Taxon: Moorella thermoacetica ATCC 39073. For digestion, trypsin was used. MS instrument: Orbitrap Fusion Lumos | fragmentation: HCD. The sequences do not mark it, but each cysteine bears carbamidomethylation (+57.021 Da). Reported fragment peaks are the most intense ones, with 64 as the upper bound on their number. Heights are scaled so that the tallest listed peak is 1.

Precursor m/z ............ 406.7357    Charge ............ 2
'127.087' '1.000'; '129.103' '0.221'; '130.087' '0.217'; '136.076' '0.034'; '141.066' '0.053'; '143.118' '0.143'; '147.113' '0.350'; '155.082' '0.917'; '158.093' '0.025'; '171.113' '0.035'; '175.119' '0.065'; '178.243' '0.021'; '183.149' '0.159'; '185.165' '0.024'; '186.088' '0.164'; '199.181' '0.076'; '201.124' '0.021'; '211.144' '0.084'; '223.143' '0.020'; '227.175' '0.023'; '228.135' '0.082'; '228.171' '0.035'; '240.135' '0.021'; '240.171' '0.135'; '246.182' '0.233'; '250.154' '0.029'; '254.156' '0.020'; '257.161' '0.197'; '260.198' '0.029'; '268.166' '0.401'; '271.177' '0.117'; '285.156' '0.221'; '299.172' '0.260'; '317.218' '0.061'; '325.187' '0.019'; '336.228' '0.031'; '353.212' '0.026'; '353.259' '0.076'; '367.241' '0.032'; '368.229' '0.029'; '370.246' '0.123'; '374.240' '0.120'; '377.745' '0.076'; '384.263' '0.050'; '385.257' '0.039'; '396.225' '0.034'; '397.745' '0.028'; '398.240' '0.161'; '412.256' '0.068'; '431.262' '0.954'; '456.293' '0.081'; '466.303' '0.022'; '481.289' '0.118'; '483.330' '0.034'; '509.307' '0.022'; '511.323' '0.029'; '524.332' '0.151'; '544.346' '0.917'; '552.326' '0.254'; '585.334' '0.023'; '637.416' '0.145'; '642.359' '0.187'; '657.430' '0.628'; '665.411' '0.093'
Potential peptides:
  GLGEAPLR (90%)
PTMs: none
Molecular formula: C35H61N11O11
Precursor mass error: +2.0 ppm
Share of listed intensity explained: 8%
Bonds covered: 5 of 7
Neutral mass: 811.457 Da
Order not shown by the fragments: G1-L2, P6-L7
What each peak is: 143.12 = a2, 158.09 = y1-NH3, 171.11 = b2, 175.12 = y1, 228.14 = b3, 271.18 = y2-NH3, 368.23 = y3-NH3, 385.26 = y3, 456.29 = y4, 585.33 = y5, 642.36 = y6
Likely also present: GPLIGGAVK (2+, m/z 406.26): 147.11 = y1, 155.08 = b2, 246.18 = y2, 268.17 = b3, 317.22 = y3, 374.24 = y4, 431.26 = y5, 544.35 = y6, 657.43 = y7